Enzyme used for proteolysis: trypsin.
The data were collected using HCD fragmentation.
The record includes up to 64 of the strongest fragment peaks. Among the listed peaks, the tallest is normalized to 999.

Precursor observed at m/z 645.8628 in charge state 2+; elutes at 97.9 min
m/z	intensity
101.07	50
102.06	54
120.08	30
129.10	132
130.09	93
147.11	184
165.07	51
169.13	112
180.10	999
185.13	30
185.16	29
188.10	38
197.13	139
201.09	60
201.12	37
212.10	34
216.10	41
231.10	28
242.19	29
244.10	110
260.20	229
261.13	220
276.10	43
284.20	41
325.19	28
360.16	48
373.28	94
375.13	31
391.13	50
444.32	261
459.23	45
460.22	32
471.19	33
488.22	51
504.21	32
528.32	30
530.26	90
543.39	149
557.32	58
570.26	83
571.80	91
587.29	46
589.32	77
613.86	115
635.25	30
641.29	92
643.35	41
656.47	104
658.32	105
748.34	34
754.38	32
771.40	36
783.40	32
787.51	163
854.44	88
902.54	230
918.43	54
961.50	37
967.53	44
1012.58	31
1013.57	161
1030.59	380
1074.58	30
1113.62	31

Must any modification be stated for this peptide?
Yes. What should be reported: oxidation on M2.

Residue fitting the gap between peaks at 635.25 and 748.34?
For a gap of 113.09, the match is leucine or isoleucine (L/I), with residue mass 113.08.

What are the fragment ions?
101.07 = immonium Q, 129.10 = y1-H2O, 130.09 = y1-NH3, 147.11 = y1, 185.13 = int(AI), 197.13 = b2-CH4SO, 242.19 = y2-H2O, 260.20 = y2, 261.13 = b2, 276.10 = int(M[+15.9949]Q), 284.20 = int(LVA), 325.19 = b3-CH4SO, 360.16 = int(DML), 373.28 = y3, 375.13 = int(QDM), 391.13 = int(M[+15.9949]QD), 444.32 = y4, 459.23 = int(DMLV), 488.22 = int(QDML), 504.21 = b4, 543.39 = y5, 557.32 = y10-CH4SO++, 589.32 = y10++, 613.86 = p-CH4SO++, 635.25 = b5, 656.47 = y6, 748.34 = b6, 783.40 = b7-CH4SO, 787.51 = y7, 854.44 = b8-CH4SO, 902.54 = y8, 967.53 = b9-CH4SO, 1012.58 = y9-H2O, 1013.57 = y9-NH3, 1030.59 = y9

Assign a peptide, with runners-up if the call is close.
LM[+15.9949]QDMLVAILK [0.99]